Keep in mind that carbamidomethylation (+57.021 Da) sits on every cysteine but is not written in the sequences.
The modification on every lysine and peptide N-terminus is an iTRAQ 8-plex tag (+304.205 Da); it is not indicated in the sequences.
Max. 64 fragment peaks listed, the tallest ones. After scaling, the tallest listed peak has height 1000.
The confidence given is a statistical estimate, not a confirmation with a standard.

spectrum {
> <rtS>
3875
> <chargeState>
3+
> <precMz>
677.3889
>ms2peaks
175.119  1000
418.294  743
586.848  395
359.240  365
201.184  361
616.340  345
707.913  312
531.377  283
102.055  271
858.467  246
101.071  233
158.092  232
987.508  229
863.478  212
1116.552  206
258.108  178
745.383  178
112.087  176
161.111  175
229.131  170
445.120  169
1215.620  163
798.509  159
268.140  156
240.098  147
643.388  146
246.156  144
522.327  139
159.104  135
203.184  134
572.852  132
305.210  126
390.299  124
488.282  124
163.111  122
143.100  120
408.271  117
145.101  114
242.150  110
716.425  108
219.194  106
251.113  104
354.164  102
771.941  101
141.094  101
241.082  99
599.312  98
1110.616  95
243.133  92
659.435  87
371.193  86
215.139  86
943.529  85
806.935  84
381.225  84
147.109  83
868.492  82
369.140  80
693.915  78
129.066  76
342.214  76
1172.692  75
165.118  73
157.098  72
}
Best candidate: LLQRVEELEQELAR, high, 99%
Modified residues: only the fixed ones
Chemical formula: C81[13C]7H152N25[15N]O28
Error: -1.3 ppm
Intensity explained: 71%
Bond coverage: 13 of 13
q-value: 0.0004
Protein: Ubiquitin-like modifier-activating enzyme 5 (Uba5, Q5M7A4)
Residues: 8-21
Precursor neutral mass: 2029.145 Da
Assigned peaks: 101.071 imm Q, 102.055 imm E, 112.087 imm R-NH3, 158.092 y1-NH3, 175.119 y1, 215.139 int EL-CO, 229.131 y2-NH3, 240.098 int EQ-H2O, 242.150 int LQ, 243.133 int EL, 246.156 y2, 258.108 int EQ, 305.210 tag ion, 342.214 y3-NH3, 359.240 y3, 371.193 int LEQ, 390.299 a1, 408.271 b4^2, 418.294 b1, 488.282 y4, 522.327 b6^2, 531.377 b2, 586.848 b7^2, 599.312 y5-NH3, 616.340 y5, 643.388 b8^2, 659.435 b3, 707.913 b9^2, 745.383 y6, 771.941 b10^2, 798.509 b4-NH3, 806.935 y13^2, 858.467 y7, 987.508 y8, 1116.552 y9, 1172.692 b7, 1215.620 y10

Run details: The sample derives from Rattus rattus. Experimental condition: material: INS-1E insulinoma cells; strain: INS-1E. Proteolysis was carried out with trypsin. MS/MS on LTQ Orbitrap Velos, fragmentation by HCD.